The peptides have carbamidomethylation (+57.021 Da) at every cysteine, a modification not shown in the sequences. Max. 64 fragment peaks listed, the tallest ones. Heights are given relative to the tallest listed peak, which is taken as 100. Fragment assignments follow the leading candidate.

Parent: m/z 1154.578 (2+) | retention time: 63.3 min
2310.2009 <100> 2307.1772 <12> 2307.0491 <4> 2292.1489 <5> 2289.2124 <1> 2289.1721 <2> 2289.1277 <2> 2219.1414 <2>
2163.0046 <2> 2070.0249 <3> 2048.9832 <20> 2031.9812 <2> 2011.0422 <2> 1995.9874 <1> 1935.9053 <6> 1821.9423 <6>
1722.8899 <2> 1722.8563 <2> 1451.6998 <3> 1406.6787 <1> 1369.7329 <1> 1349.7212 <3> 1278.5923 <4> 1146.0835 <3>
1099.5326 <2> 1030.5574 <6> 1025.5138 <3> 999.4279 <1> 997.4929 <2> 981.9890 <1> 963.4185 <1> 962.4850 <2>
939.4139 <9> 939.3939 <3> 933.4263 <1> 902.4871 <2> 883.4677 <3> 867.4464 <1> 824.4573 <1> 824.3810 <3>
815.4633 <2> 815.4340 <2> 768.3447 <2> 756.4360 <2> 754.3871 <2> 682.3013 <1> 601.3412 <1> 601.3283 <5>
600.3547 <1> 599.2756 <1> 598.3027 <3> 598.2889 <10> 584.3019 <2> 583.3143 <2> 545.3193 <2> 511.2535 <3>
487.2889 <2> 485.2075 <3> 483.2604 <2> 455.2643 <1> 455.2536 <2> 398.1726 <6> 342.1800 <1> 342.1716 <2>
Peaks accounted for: 487.2889 [y4]; 601.3283 [y5]; 815.4633 [y7]; 902.4871 [y8]; 1030.5574 [y9]; 1369.7329 [y12]; 398.1726 [b3]; 511.2535 [b4]; 598.2889 [b5]; 824.3810 [b7]; 939.4139 [b8]; 1278.5923 [b11]; 1935.9053 [b17]; 2048.9832 [b18]; 584.3019 [y5-17]; 2031.9812 [b18-17]; 483.2604 [a4]; 342.1800 [internal INN]; 455.2643 [internal INNL]
Sequence: YYAISPEDPEIQSTINNLLQ
Match probability: 0.99
Elemental formula: C103H158N24O36
Explained intensity: 30%
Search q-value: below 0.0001
Observed mass: 2307.141 Da
Stretches of unproven order: Y1-A3, P6-E7, P9-I11, T14-I15, L19-Q20

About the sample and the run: The sample is from Chryseobacterium nematophagum. The study asks how Rhs toxin complexes (RtnA, RtnB, RtnC) of Chryseobacterium nematophagum are secreted and whether secretion depends on the type IX secretion system. Culture supernatant proteins (secretomes) from wild type and a T9SS mutant were compared by label-free proteomics, three replicates each. Experimental condition: material: culture supernatant (secreted proteins); time: overnight culture; extract: TCA precipitation. Digestion enzyme: trypsin. The mass spectrometer used for acquisition was timsTOF HT.